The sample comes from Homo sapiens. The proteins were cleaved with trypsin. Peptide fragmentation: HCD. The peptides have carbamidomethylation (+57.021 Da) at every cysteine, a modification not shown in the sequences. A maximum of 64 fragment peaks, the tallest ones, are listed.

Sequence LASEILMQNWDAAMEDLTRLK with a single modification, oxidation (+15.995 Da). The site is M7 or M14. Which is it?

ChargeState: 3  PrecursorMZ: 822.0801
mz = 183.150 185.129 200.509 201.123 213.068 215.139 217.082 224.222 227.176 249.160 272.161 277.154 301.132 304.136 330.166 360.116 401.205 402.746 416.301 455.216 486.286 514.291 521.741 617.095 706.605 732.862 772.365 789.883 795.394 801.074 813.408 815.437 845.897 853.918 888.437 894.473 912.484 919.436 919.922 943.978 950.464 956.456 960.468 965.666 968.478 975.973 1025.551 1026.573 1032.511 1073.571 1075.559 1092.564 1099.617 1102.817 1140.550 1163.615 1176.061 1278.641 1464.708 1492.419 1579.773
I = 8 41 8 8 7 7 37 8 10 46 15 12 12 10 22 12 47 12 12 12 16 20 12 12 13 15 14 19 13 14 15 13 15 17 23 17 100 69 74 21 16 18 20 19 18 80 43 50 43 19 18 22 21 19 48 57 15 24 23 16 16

There is a fit between y10 at 1163.615, y11 at 1278.641 and y12 at 1464.708 and M14, and none between y10 at 1163.615, y11 at 1278.641 and y12 at 1464.708 and M7. The site turns out to be M14: LASEILMQNWDAAM[Oxidation]EDLTRLK.

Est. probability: 0.99
Explained peaks: 185.13 is b2 | 215.14 is int(LT) | 217.08 is int(SE) | 227.18 is int(IL) | 272.16 is b3 | 301.13 is int(NW) | 330.17 is int(SEI) | 401.21 is b4 | 416.30 is y3 | 514.29 is b5 | 732.86 is y12++ | 789.88 is y13++ | 853.92 is y14++ | 919.44 is y15++ | 943.98 is y16-CH4SO++ | 975.97 is y16++ | 1032.51 is y17++ | 1075.56 is y9-NH3 | 1092.56 is y9 | 1099.62 is y10-CH4SO | 1140.55 is y19++ | 1163.62 is y10 | 1176.06 is y20++ | 1278.64 is y11 | 1464.71 is y12